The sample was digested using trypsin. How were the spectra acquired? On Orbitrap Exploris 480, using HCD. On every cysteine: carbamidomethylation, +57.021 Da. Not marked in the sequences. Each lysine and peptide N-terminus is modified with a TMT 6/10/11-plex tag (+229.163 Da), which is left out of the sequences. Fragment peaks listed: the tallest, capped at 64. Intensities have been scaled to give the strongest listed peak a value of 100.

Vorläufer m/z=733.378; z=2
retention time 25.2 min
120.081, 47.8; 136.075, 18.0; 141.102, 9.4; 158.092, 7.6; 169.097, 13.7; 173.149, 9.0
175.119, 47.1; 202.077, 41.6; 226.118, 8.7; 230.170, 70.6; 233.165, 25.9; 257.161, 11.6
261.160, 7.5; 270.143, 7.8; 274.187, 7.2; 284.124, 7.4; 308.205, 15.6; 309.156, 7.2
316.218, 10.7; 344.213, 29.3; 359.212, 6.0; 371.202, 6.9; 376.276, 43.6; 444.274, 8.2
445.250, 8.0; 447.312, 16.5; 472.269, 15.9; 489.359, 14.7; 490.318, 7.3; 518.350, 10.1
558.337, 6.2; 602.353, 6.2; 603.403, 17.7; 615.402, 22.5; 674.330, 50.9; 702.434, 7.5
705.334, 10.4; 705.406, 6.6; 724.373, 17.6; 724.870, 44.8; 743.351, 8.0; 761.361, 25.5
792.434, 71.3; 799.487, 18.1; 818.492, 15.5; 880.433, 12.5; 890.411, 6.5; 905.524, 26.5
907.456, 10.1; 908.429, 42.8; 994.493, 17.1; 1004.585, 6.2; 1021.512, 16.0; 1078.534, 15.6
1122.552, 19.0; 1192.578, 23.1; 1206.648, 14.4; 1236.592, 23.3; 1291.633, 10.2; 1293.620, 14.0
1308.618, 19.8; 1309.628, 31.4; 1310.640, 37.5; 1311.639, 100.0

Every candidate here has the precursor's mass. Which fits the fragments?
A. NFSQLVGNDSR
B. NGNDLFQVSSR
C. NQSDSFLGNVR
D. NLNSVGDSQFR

C (NQSDSFLGNVR). Match counts for b and y ions: 4 for A, 4 for B, 17 for C and 4 for D.

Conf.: 90%
Fragment ions: 175.119 y1; 274.187 y2; 445.250 y4; 558.337 y5; 705.406 y6; 792.434 y7; 907.456 y8; 994.493 y9; 1122.552 y10; 344.213 b1; 472.269 b2; 674.330 b4; 761.361 b5; 908.429 b6; 1021.512 b7; 1078.534 b8; 1192.578 b9; 158.092 y1-NH3; 257.161 y2-NH3; 371.202 y3-NH3; 743.351 b5-H2O; 890.411 b6-H2O; 316.218 a1; 444.274 a2; 880.433 a6; 724.373 prec-H2O++; 724.870 prec-NH3++; 233.165 internal FL-CO; 261.160 internal FL; 120.081 imm(F); 230.170 tag ion